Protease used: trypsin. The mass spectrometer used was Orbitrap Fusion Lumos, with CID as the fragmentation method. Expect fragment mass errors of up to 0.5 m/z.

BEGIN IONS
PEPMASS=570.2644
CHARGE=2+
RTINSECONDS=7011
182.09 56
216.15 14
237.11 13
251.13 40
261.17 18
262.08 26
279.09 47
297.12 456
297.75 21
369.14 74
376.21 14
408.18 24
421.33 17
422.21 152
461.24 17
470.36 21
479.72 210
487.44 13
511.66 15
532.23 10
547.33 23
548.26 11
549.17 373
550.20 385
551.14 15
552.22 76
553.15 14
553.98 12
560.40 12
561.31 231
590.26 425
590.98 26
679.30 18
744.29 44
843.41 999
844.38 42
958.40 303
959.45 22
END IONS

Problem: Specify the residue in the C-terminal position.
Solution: That is tyrosine (Y).

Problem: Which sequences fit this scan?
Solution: [+229.1629]-AC[+57.0215]EPGVDY (99%)

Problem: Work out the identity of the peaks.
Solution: 843.41 (b6), 297.12 (y2), 590.26 (b3), 550.20 (y5), 958.40 (b7), 561.31 (precursor-18^2+), 182.09 (y1), 279.09 (y2-18), 744.29 (b5), 844.38 (b6 M+1), 959.45 (b7 M+1), 461.24 (b2), 551.14 (y5 M+1), 532.23 (y5-18)

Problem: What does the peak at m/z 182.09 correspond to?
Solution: The ion at m/z 182.09 is y1, corresponding to the last residue (Y), charge 1+.

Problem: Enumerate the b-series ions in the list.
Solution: b2, b3, b5, b6 and b7.

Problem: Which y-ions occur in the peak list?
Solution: y1, y2 and y5.

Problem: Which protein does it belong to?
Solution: Complement C3 (C3, P01026), residues 1536 to 1543; the same sequence is also encoded elsewhere (other genes: 1).